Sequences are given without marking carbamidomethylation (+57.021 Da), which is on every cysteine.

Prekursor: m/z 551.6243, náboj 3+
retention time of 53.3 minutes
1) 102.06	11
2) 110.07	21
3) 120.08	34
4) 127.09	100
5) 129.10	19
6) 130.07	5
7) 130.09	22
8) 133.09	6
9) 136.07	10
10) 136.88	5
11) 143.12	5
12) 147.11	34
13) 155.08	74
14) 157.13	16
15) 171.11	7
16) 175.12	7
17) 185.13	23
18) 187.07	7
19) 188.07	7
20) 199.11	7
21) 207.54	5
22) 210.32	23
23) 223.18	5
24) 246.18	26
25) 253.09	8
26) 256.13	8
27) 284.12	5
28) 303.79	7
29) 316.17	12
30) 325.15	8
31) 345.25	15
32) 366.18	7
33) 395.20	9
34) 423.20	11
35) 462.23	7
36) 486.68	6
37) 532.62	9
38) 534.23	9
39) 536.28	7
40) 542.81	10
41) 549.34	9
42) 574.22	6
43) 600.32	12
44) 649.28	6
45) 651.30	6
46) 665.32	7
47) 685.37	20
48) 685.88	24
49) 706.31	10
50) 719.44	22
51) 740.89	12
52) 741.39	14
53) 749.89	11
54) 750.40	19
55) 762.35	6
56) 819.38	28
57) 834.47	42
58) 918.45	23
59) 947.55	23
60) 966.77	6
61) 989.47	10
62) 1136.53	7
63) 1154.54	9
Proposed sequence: GPQ[+0.9840]GIDHLDGIGFVVK
ID confidence: almost certain, 99%
Formula: C75H117N19O23
Calculated mass: 1651.8570 Da
Error: -3.6 ppm
Explained intensity: 67%
Bonds covered: 12 of 15
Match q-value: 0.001
Protein: Uncharacterized protein LOC116298089 (LOC116298089, A0A6P8I3D3)
Location: 464-479
Order not shown by the fragments: G4-I5, G10-I11, G12-F13
Fragment assignments: 147.11 (y1); 246.18 (y2); 345.25 (y3); 549.34 (y5); 719.44 (y7); 834.47 (y8); 947.55 (y9); 542.81 (y10^2+); 600.32 (y11^2+); 685.37 (y13^2+); 749.89 (y14^2+); 532.62 (y15^3+); 155.08 (b2); 284.12 (b3); 706.31 (b7); 129.10 (y1-18); 130.09 (y1-17); 740.89 (y14-18^2+); 741.39 (y14-17^2+); 127.09 (a2); 256.13 (a3); 143.12 (GI-28 internal); 171.11 (GI internal); 187.07 (Q[+0.9840]G internal); 253.09 (DH internal); 366.18 (IDH internal); 423.20 (GIDH internal); 110.07 (immonium H); 120.08 (immonium F); 685.88 (y13^2+ isotope); 750.40 (y14^2+ isotope)

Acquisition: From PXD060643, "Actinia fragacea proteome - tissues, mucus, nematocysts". Derived from Actinia fragacea. Proteome survey of the sea anemone Actinia fragacea, comparing the venomous nematocyst extract with four tissues (acrorhagi, tentacles, mesenteric filaments, column) and mucus secretion. Nematocysts were isolated from pooled tentacles of specimen batches, and tissues and mucus were dissected from three specimens, to catalogue toxins, antimicrobial peptides and other bioactive proteins. Digestion of the proteins employed trypsin. Measured on Q Exactive HF (HCD).